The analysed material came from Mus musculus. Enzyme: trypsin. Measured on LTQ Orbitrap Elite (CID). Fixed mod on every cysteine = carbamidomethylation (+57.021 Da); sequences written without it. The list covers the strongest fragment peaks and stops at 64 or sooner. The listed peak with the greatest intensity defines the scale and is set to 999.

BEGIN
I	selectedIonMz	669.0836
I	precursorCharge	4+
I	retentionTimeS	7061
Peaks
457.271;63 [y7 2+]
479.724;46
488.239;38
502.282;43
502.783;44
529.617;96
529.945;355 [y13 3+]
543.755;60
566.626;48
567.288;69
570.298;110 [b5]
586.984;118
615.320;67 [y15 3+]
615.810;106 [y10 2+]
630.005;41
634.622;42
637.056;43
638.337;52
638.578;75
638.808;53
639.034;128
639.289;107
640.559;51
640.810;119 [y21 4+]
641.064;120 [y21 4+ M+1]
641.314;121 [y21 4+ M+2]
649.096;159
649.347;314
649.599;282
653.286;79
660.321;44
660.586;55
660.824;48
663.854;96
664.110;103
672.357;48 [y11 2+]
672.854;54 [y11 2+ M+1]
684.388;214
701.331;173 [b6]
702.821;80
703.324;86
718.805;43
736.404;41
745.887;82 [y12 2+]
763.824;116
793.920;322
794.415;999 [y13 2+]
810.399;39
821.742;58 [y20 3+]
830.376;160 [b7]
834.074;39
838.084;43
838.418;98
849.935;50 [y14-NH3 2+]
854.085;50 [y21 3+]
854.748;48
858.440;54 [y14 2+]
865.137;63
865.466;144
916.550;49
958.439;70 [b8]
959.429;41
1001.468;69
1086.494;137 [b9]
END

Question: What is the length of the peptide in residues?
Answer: 22 residues in total.

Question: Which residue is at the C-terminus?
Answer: The residue is arginine (R).

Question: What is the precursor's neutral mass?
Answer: Result 2672.305 Da; calc: (m/z − 1.00728) × 4.

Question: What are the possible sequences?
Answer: IPMDIMEQQPFLSDN[Deamidated]KPLDRER
ID confidence: 90%